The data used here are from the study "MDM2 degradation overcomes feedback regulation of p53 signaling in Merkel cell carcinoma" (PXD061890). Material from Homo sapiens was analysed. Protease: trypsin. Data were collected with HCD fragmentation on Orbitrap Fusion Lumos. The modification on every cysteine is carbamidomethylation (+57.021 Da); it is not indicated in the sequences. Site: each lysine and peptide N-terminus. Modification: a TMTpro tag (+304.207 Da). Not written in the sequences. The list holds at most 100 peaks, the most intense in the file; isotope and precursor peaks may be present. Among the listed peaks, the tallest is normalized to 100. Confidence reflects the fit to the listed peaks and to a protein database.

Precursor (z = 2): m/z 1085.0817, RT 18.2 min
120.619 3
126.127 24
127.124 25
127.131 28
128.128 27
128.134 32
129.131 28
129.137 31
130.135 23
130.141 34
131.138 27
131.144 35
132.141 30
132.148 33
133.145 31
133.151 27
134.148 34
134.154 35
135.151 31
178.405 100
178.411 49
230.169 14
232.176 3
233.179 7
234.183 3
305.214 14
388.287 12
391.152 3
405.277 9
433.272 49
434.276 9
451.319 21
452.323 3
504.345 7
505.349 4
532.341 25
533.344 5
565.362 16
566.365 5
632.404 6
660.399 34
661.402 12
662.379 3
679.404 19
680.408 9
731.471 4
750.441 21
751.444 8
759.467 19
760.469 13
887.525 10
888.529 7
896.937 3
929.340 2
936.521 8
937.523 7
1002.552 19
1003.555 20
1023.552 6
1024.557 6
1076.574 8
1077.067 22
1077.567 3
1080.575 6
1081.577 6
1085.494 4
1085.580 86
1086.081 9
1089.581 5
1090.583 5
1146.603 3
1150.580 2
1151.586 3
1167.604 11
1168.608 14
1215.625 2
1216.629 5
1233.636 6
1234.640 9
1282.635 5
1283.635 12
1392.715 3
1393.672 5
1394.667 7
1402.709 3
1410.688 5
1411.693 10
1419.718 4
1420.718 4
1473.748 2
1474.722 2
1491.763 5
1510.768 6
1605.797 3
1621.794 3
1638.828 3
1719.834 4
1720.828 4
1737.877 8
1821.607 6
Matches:
* QVQVQDSGSWANNK, very strong
Mods: only the fixed ones
Molecular formula: C81[13C]14H151N23[15N]4O30
Calculated monoisotopic mass: 2168.1471 Da
Error: +0.8 ppm
Share of listed intensity explained: 72%
Cleavages seen: 13 of 13
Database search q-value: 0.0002
Protein's organism: Homo sapiens
Measured neutral mass: 2168.149 Da
Ions assigned: 126.127 reporter, 127.124 reporter, 127.131 reporter, 128.128 reporter, 128.134 reporter, 129.131 reporter, 129.137 reporter, 130.135 reporter, 130.141 reporter, 131.138 reporter, 131.144 reporter, 132.141 reporter, 132.148 reporter, 133.145 reporter, 133.151 reporter, 134.148 reporter, 134.154 reporter, 135.151 reporter, 305.214 cleaved tag, 405.277 a1, 433.272 b1, 434.276 b1 M+1, 451.319 y1, 452.323 y1 M+1, 504.345 a2, 505.349 a2 M+1, 532.341 b2, 533.344 b2 M+1, 565.362 y2, 566.365 y2 M+1, 632.404 a3, 660.399 b3, 661.402 b3 M+1, 662.379 y3-NH3, 679.404 y3, 680.408 y3 M+1, 731.471 a4, 750.441 y4, 751.444 y4 M+1, 759.467 b4, 760.469 b4 M+1, 887.525 b5, 888.529 b5 M+1, 936.521 y5, 937.523 y5 M+1, 1002.552 b6, 1003.555 b6 M+1, 1023.552 y6, 1024.557 y6 M+1, 1076.574 p-NH3++, 1080.575 y7, 1081.577 y7 M+1, 1089.581 b7, 1090.583 b7 M+1, 1146.603 b8, 1150.580 y8-NH3, 1151.586 y8-NH3 M+1, 1167.604 y8, 1168.608 y8 M+1, 1215.625 b9-H2O, 1233.636 b9, 1282.635 y9, 1393.672 y10-NH3, 1394.667 y10-NH3 M+1, 1410.688 y10, 1419.718 b10, 1420.718 b10 M+1